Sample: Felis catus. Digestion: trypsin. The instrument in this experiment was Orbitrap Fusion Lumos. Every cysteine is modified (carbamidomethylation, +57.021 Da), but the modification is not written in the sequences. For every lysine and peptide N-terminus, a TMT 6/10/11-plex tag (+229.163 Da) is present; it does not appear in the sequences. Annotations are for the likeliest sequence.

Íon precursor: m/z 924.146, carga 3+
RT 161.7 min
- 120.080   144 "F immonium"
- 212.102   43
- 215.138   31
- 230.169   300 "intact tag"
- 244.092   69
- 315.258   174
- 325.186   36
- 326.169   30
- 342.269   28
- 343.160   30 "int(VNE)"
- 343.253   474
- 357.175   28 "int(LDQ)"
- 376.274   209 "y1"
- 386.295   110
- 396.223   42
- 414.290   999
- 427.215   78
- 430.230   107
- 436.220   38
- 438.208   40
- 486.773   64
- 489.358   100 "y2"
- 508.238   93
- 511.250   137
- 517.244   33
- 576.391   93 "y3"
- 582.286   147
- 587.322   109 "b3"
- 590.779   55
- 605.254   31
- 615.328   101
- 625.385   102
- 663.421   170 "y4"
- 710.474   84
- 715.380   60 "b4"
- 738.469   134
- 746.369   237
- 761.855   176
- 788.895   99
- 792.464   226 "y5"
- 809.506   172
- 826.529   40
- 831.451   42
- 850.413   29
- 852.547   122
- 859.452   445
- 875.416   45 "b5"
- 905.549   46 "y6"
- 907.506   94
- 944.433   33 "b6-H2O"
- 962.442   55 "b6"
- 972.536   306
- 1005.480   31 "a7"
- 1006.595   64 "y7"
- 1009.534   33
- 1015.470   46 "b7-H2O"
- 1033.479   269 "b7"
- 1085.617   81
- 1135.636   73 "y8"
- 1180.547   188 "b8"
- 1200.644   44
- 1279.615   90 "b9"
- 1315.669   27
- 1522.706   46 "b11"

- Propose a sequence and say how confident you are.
  ELDQCSAFVNEIETIESSLK 0.98

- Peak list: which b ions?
  b3, b4, b5, b6, b7, b8, b9 and b11.